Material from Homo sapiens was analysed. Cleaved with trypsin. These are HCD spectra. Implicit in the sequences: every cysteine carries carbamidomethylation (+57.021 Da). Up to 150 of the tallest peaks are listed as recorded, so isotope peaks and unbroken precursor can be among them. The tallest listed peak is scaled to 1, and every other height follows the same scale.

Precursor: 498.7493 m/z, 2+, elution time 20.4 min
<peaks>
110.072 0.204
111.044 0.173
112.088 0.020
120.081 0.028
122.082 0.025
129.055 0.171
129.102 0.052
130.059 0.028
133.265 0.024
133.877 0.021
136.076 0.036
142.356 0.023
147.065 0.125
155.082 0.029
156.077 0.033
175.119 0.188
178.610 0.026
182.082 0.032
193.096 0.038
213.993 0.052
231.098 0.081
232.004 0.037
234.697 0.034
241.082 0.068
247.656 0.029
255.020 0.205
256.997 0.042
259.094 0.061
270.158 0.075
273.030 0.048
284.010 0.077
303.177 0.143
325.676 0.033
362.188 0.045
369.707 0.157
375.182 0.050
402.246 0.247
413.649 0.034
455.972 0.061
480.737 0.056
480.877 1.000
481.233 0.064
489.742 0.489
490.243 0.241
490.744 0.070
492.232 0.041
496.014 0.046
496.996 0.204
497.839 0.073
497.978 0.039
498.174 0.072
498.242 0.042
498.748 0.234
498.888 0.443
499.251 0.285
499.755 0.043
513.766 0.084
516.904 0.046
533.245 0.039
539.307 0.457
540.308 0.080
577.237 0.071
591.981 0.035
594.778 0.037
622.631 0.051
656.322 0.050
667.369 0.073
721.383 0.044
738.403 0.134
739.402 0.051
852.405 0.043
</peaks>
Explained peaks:
m/z 175.119: y1
m/z 303.177: y2
m/z 402.246: y3
m/z 539.307: y4
m/z 270.158: y4(2+)
m/z 667.369: y5
m/z 738.403: y6
m/z 369.707: y6(2+)
m/z 259.094: b2
m/z 325.676: y5-NH3(2+)
m/z 721.383: y6-NH3
m/z 241.082: b2-H2O
m/z 577.237: b5-H2O
m/z 231.098: a2
m/z 489.742: p-H2O(2+)
m/z 498.748: p(2+)
m/z 110.072: immonium H
m/z 112.088: immonium R-NH3
m/z 490.243: p-H2O(2+) isotope
m/z 490.744: p-H2O(2+) 2nd isotope
m/z 499.251: p(2+) isotope
m/z 499.755: p(2+) 2nd isotope
m/z 540.308: y4 isotope
m/z 739.402: y6 isotope
Interpretation: EEAQHVQR
Reliability: 99%
Modifications: none; Chemical formula: C40H65N15O15; Monoisotopic mass: 995.4785 Da; Intensity explained: 47%; Source protein: Complement component C1q receptor (CD93, Q9NPY3); Species: Homo sapiens; Order not shown by the fragments: none